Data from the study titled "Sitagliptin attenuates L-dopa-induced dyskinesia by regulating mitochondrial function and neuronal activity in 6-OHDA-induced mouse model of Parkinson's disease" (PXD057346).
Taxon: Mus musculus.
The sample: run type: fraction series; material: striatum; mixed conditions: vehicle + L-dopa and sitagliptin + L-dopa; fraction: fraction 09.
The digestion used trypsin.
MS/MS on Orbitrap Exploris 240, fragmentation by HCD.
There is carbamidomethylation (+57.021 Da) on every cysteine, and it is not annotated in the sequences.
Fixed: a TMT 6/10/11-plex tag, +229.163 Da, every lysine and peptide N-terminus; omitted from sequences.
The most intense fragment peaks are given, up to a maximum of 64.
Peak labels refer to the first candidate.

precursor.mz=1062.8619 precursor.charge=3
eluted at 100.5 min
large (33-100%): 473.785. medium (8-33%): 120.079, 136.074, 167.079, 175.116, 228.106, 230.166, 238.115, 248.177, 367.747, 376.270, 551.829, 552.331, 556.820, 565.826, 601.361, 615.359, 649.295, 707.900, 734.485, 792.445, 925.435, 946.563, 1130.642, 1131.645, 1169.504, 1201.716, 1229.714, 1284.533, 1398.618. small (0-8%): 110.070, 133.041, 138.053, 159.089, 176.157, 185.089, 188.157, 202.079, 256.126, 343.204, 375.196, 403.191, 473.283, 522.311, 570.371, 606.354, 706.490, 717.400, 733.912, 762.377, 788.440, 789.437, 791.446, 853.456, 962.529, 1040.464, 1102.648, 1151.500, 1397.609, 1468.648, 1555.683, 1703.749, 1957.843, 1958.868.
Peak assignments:
y1 +R: 175.116
y6: 649.295
y7 +I: 762.377
y8 +Y: 925.435
y9 +D: 1040.464
y10 +E: 1169.504
y11 +N[Deamidated]: 1284.533
y12 +L: 1397.609
y13 +A: 1468.648
y14 +S: 1555.683
b2 +FK: 734.485
b2 2+: 367.747
b4 +PD: 946.563
b4 2+: 473.785
b5 2+ +P: 522.311
b6 +S: 1130.642
b6 2+: 565.826
b7 +V: 1229.714
b7 2+: 615.359
y10-H2O: 1151.500
b6-H2O 2+: 556.820
b7-H2O 2+: 606.354
b10-H2O 2+: 733.912
a2: 706.490
a6: 1102.648
a7: 1201.716
internal PS-H2O: 167.079
internal PS: 185.089
internal GSG: 202.079
internal PSA-H2O: 238.115
internal PSA: 256.126
internal PSAF: 403.191
F immonium: 120.079
Y immonium: 136.074
W immonium: 159.089
whole tag: 230.166
b6 iso1: 1131.645
y12 iso1: 1398.618
Suggested sequence: FKPDPSVPSAFSALN[Deamidated]EDYIGSGWSR, 0.99
Formula: C140[13C]8H218N32[15N]2O44 | Calculated mass: 3185.6075 Da | Precursor error: -13.7 ppm | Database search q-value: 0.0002 | Protein match: Nuclease EXOG, mitochondrial (Exog, Q8C163) | Protein positions: 114-138 | Order taken from the database: F1-K2, P3-D4, P8-F11, G20-S24